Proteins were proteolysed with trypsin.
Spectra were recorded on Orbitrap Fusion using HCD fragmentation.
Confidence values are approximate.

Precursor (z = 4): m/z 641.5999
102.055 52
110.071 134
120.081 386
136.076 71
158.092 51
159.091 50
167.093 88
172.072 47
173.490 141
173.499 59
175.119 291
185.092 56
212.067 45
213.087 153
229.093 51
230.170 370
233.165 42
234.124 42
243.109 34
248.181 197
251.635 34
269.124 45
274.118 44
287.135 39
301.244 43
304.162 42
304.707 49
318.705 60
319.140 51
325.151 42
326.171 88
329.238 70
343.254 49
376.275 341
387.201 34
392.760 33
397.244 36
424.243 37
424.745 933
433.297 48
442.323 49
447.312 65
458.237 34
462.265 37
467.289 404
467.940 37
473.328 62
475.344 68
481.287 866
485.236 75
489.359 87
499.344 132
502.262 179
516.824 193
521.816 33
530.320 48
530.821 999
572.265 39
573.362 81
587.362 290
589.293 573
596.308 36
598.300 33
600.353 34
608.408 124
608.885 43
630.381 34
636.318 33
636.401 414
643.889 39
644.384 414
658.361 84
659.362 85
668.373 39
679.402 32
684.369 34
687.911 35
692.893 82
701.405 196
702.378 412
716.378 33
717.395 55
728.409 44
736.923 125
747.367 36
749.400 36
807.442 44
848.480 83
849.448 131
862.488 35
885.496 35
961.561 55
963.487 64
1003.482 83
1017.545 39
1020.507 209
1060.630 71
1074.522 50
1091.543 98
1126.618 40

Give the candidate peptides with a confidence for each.
[+229.1629]-VIGHPDIVINNAAGNFISPTER, probability 99%

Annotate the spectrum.
| m/z | ion |
|---|---|
| 530.821 | b8++ |
| 424.745 | b6++ |
| 481.287 | b7++ |
| 589.293 | y5+ |
| 636.401 | b4+ |
| 644.384 | b10++ |
| 702.378 | y6+ |
| 120.081 | imm F |
| 230.170 | cleaved tag |
| 175.119 | y1+ |
| 587.362 | b9++ |
| 1020.507 | y9+ |
| 701.405 | b11++ |
| 502.262 | y4+ |
| 213.087 | PD internal |
| 110.071 | imm H |
| 499.344 | b3+ |
| 849.448 | y7+ |
| 736.923 | b12++ |
| 608.408 | a4+ |
| 1091.543 | y10+ |
| 326.171 | PDI internal |
| 848.480 | b6+ |
| 1003.482 | y9-NH3+ |
| 692.893 | b11-NH3++ |
| 485.236 | y4-NH3+ |
| 1060.630 | b8+ |
| 329.238 | b1+ |
| 963.487 | y8+ |
| 318.705 | b4++ |
| 185.092 | SP internal |
| 961.561 | b7+ |
| 102.055 | imm E |
| 158.092 | y1-NH3+ |
| 229.093 | NN internal |
| 319.140 | GNF internal |
| 1074.522 | y10-NH3+ |
| 442.323 | b2+ |
| 172.072 | GN internal |
| 728.409 | b12-NH3++ |
| 301.244 | a1+ |
| 304.162 | y2+ |
| 572.265 | y5-NH3+ |
| 287.135 | y2-NH3+ |
| 251.635 | y4++ |
| 387.201 | y3-H2O+ |
| 684.369 | y6-H2O+ |
| 243.109 | AGN internal |
| 521.816 | b8-H2O++ |

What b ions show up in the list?
b1, b2, b3, b4, b6, b7, b8, b9, b10, b11 and b12.